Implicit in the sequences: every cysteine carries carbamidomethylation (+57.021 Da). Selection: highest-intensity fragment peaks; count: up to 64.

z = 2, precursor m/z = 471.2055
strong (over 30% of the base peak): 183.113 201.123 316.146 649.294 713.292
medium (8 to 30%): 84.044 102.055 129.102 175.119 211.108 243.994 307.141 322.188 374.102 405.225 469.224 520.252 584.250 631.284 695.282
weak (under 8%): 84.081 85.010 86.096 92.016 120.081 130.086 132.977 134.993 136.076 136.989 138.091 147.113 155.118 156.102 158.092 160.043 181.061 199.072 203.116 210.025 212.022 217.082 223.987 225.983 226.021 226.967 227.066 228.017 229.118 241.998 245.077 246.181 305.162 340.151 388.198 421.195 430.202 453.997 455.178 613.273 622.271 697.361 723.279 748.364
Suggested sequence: EVEDM[Oxidation]FR
Confidence: 99%
Other candidates: n/a
Formula: C39H60N10O15S
Calculated mass: 940.3960 Da
Precursor error: +0.4 ppm
Cleavages seen: 5 of 6
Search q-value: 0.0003
Residues the ladder does not order: E1-V2
Fragment assignments:
y5-CH4SO: 649.294
a2: 201.123
y5: 713.292
y4: 584.250
y4-CH4SO: 520.252
y2: 322.188
imm. E-H2O: 84.044
a1: 102.055
y1: 175.119
y3-CH4SO: 405.225
y5-H2O: 695.282
y3: 469.224
b2-H2O: 211.108
imm. F: 120.081
b2: 229.118
y2-NH3: 305.162
b4-H2O: 455.178
y1-NH3: 158.092
y6-CH4SO: 748.364
b3-H2O: 340.151

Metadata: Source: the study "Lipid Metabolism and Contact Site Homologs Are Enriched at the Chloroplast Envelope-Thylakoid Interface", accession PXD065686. This one is from Lathyrus oleraceus. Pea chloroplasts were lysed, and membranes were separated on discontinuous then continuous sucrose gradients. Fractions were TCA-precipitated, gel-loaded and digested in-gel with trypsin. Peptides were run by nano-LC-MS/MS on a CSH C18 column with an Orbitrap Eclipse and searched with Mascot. Sample conditions: material: chloroplast membrane fraction; extract: sucrose gradient membrane fraction, in-gel tryptic digest. The peptides come from proteins digested with trypsin. Acquisition was done on Orbitrap Eclipse.